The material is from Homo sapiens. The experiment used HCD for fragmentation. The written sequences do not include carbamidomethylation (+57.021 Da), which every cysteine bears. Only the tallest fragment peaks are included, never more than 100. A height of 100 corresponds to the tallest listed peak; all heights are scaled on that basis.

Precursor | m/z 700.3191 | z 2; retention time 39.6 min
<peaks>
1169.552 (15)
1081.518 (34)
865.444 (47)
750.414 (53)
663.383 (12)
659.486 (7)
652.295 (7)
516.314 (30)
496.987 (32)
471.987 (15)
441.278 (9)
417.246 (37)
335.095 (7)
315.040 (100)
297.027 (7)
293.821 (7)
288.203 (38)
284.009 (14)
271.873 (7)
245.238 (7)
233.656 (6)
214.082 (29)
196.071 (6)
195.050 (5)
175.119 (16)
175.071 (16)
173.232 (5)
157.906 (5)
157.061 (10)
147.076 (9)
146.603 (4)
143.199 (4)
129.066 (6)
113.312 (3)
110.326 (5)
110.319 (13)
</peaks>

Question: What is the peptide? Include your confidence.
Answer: SSGSSEDSFVEIR
Chance of being right: 99%

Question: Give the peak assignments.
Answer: 175.119 = y(1), 288.203 = y(2), 417.246 = y(3), 516.314 = y(4), 663.383 = y(5), 750.414 = y(6), 865.444 = y(7), 1081.518 = y(9), 175.071 = b(2), 157.061 = b(2)-H2O, 214.082 = b(3)-H2O, 147.076 = a(2)

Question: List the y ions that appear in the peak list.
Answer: y1, y2, y3, y4, y5, y6, y7 and y9.

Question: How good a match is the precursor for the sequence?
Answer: Calculated m/z: 700.3204; error: -1.9 ppm.

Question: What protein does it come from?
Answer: Optineurin (OPTN, Q96CV9), residues 170 to 182.